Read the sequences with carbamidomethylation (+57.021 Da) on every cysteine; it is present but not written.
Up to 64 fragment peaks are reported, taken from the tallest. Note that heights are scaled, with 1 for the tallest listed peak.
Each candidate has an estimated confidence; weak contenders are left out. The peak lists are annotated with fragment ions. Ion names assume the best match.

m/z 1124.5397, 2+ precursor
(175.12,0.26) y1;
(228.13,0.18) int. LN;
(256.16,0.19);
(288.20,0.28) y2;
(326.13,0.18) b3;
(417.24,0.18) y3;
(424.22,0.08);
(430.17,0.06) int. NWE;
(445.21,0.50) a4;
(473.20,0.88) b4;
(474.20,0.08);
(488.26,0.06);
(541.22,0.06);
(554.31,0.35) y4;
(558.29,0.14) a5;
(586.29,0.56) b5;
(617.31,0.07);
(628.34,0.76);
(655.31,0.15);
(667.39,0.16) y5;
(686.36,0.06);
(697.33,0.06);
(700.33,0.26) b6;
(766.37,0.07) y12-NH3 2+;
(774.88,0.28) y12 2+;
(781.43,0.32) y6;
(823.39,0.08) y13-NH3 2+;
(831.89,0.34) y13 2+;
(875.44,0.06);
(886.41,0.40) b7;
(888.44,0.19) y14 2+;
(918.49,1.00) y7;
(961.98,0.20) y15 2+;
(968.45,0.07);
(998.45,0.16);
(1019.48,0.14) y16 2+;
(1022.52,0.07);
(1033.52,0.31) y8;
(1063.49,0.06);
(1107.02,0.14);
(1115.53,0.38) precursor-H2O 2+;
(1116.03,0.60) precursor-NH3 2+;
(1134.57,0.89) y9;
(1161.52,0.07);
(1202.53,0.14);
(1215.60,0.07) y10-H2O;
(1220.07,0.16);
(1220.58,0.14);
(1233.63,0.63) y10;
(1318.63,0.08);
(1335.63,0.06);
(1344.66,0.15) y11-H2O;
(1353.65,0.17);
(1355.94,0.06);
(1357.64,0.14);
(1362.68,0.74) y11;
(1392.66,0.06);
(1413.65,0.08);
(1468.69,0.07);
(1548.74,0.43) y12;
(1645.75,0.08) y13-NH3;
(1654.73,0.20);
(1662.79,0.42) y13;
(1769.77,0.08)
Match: (pyro)-QVDFLNWEVTDHNLHELR
ID confidence: 0.99
Molecular formula: C101H146N28O31
Precursor error: -2.7 ppm
Intensity explained: 76%
Protein: U3 small nucleolar ribonucleoprotein protein IMP3 (IMP3, Q9NV31)
Protein positions: 15-32
Precursor neutral mass: 2247.065 Da

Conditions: Sample origin: Homo sapiens. Experimental condition: run type: fraction series; strain: Hep3B; material: cells; health: hepatocellular carcinoma; method: Q Exactive, data-dependent LC-MS/MS; fraction: fraction 9. Fragment ions were generated by HCD.